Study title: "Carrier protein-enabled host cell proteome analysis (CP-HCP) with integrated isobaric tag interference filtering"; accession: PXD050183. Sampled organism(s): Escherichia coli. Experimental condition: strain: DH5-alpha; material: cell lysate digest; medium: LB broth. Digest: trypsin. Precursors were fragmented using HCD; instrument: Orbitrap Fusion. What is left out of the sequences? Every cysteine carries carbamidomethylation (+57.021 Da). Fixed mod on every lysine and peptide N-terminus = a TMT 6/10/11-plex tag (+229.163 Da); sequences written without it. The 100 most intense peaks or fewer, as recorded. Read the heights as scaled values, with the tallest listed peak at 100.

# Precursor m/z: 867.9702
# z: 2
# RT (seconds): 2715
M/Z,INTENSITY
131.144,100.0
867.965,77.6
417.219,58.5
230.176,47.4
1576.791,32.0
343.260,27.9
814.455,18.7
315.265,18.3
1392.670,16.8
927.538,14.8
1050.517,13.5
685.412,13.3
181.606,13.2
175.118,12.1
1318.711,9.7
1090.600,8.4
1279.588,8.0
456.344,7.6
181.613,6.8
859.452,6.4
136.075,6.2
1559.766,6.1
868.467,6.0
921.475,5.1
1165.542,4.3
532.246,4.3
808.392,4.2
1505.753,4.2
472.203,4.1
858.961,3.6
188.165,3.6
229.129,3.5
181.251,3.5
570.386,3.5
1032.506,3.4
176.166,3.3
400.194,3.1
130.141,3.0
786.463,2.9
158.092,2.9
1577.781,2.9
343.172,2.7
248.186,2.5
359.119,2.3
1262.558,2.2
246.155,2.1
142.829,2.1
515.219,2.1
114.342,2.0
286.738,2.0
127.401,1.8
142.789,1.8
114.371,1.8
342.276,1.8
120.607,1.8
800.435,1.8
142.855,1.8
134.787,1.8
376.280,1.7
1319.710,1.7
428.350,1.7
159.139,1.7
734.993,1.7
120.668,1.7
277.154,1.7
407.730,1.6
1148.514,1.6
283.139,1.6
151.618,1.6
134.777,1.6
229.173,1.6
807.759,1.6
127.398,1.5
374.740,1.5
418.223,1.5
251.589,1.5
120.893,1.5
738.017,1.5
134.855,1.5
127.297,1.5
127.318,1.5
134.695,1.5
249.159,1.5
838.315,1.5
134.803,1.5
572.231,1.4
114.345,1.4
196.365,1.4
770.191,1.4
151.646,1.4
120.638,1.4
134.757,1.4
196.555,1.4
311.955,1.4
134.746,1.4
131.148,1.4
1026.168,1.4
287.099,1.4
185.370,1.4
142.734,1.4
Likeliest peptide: IINDELYLDGNAR, 99%
Mods: only the fixed ones; Chemical formula: C73[13C]4H124N19[15N]O25; Calculated monoisotopic mass: 1733.9151 Da; Precursor mass error: +6.2 ppm; Backbone bonds with an ion: 11 of 12; Precursor neutral mass: 1733.926 Da; Specificity: one end was not made by the enzyme; Stretches of unproven order: G10-N11
Annotation:
ion	m/z
y1	175.118
y2	246.155
y4	417.219
y5	532.246
y7	808.392
y8	921.475
y9	1050.517
y10	1165.542
y11	1279.588
y12	1392.670
b2	456.344
b3	570.386
b4	685.412
b5	814.455
b6	927.538
b7	1090.600
b9	1318.711
y1-NH3	158.092
y2-NH3	229.129
y3-NH3	343.172
y4-NH3	400.194
y5-NH3	515.219
y9-H2O	1032.506
y10-NH3	1148.514
y11-NH3	1262.558
parent-H2O++	858.961
parent-NH3++	859.452
parent++	867.965
int LY-CO	249.159
int LY	277.154
int DGN	287.099
int NDE	359.119
int INDE	472.203
immonium Y	136.075
reporter ion	130.141
reporter ion	131.144
reporter ion	131.148
y4 iso1	418.223
parent++ iso1	868.467
b9 iso1	1319.710